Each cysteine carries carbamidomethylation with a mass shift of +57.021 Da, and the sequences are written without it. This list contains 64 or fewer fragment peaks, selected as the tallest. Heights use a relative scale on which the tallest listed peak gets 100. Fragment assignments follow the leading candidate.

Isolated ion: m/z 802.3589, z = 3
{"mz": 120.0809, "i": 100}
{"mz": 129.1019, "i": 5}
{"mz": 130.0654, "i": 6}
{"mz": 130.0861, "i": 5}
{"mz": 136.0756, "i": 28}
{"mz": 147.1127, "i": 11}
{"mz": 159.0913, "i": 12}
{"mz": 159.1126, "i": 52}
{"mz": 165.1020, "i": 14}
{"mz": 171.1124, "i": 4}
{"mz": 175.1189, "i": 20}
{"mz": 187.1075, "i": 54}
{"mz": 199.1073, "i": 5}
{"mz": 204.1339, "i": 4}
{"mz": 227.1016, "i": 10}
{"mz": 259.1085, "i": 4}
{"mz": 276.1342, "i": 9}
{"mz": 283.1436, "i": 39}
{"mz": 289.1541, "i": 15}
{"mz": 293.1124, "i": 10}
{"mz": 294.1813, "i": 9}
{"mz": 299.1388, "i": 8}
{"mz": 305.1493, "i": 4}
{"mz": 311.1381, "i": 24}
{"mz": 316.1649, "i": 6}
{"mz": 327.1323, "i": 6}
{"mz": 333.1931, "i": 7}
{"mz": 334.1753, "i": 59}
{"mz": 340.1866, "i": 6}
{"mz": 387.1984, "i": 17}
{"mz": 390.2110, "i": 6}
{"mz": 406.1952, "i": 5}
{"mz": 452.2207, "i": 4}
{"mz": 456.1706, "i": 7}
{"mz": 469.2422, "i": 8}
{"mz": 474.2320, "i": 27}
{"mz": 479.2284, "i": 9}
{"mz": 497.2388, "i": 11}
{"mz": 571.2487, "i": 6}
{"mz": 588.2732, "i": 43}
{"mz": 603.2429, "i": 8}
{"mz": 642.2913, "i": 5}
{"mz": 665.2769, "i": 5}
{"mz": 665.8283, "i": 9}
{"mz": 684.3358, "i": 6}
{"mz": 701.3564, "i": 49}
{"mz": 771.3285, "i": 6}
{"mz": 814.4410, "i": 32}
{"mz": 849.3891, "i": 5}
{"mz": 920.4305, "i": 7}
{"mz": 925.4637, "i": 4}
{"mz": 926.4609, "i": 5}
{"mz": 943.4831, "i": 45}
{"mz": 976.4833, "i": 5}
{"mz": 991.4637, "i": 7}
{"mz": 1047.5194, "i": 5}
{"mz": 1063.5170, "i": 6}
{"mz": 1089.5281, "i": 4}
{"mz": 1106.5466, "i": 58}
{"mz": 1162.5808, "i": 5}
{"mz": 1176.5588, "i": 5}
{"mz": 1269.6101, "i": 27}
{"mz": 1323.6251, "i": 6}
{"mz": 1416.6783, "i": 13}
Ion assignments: imm F 120.0809 | y1-H2O 129.1019 | y1-NH3 130.0861 | y1 147.1127 | b2-NH3 259.1085 | b2 276.1342 | y2 294.1813 | y8 976.4833 | y9 1047.5194 | y10 1176.5588 | y11 1323.6251
Leading candidate: FQDCETTTVFEATSEHLDFK (prob. 90%)
Formula: C105H153N25O38S
Matched intensity: 16%
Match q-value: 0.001
Observed mass: 2404.055 Da
Order not shown by the fragments: F1-Q2, D3-V9, T13-D18

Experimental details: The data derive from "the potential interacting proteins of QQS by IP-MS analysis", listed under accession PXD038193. Sample source (organism): Arabidopsis thaliana. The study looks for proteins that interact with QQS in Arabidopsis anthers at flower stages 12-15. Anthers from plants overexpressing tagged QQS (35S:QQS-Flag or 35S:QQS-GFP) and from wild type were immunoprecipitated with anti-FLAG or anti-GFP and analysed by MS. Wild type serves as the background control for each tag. Recorded for this sample: material: anthers; time: flower stage 12-15; genotype: wild type; extract: anti-FLAG immunoprecipitation. Proteolysis: trypsin. Acquired on LTQ with HCD.